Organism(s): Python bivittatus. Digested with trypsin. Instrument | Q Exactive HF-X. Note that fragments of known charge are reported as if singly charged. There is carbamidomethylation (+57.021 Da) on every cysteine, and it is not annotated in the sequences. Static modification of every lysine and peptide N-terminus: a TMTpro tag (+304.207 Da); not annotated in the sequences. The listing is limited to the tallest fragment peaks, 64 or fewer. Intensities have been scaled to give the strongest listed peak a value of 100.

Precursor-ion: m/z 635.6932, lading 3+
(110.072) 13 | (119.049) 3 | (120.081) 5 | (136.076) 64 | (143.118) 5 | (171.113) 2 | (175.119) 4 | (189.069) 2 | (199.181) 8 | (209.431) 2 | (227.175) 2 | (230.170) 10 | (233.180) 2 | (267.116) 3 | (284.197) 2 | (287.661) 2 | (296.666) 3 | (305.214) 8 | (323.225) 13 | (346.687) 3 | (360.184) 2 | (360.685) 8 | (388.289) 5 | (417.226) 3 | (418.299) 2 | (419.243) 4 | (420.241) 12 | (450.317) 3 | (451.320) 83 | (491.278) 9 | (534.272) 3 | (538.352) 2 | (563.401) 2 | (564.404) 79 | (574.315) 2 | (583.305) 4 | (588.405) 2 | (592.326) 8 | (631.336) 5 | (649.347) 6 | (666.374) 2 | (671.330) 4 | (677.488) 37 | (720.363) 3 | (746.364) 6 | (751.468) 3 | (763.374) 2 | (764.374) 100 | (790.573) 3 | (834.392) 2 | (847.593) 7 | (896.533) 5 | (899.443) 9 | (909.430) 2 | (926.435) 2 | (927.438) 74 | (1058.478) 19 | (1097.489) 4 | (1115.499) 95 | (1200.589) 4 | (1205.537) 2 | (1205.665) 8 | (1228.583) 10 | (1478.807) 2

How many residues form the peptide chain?
The peptide has 12 residues.

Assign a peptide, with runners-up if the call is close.
DATGDYMGIILK
Assignment confidence: near certain

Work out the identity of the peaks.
{"764.37": "b5", "1115.50": "b8", "451.32": "y1", "564.40": "y2", "927.44": "b6", "136.08": "imm. Y", "677.49": "y3", "1058.48": "b7", "420.24": "b1", "1228.58": "b9", "491.28": "b2", "899.44": "a6", "592.33": "b3", "305.21": "tag ion", "199.18": "II-CO internal", "847.59": "y5", "746.36": "b5-H2O", "649.35": "b4", "143.12": "GI-CO internal", "631.34": "b4-H2O", "1097.49": "b8-H2O", "1200.59": "a9", "790.57": "y4", "574.32": "b3-H2O", "227.18": "II internal", "189.07": "MG internal", "909.43": "b6-H2O", "171.11": "GI internal", "284.20": "GII internal"}